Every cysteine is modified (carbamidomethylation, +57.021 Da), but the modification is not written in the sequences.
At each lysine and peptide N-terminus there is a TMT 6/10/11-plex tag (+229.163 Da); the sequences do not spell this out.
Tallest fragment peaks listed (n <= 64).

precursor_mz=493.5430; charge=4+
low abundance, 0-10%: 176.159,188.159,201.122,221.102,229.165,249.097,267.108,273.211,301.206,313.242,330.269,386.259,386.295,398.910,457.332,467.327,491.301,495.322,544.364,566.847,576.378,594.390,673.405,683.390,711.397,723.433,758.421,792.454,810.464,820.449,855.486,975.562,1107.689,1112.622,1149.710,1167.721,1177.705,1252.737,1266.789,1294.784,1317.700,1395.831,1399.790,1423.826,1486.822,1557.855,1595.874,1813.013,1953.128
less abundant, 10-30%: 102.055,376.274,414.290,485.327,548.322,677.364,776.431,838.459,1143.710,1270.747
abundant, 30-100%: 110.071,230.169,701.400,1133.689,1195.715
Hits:
1. AIASEHKVEGDK | 0.99
Modified residues: only the fixed ones
Chemical formula: C78[13C]12H150N19[15N]3O26
Monoisotopic mass: 1970.1405 Da
Error: +1.2 ppm
Intensity explained: 87%
Bond coverage: 11 of 11
Source protein: Protein disulfide-isomerase (NEMVEDRAFT_v1g118540, A7SHH5)
Location: 187-198
Protein's organism: Nematostella vectensis
Precursor neutral mass: 1970.143 Da
Order taken from the database: none
Ions assigned:
110.071,imm(H)
230.169,tag ion
701.400,b5
1195.715,b7
1133.689,y6
838.459,b6
548.322,y3
677.364,y4
376.274,y1
776.431,y5
485.327,b3
1270.747,y7
414.290,b2
102.055,imm(E)
495.322,internal-HK
673.405,a5
301.206,b1
1167.721,a7
1294.784,b8
683.390,b5-H2O
810.464,a6
467.327,internal-HK-CO
820.449,b6-H2O
1266.789,a8
1423.826,b9
491.301,y2
1399.790,y8
1177.705,b7-H2O
594.390,internal-HKV
386.295,a2
1557.855,y10
457.332,a3
723.433,internal-EHKV
1486.822,y9
1595.874,b11
758.421,y5-H2O
267.108,internal-EH
249.097,internal-EH-H2O
1252.737,y7-H2O
273.211,a1
1395.831,a9
711.397,internal-SEHK

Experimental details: The sample comes from Nematostella vectensis. Experimental condition: material: decellularized mesoglea (extracellular matrix). Digestion: trypsin. Spectrometer: Q Exactive.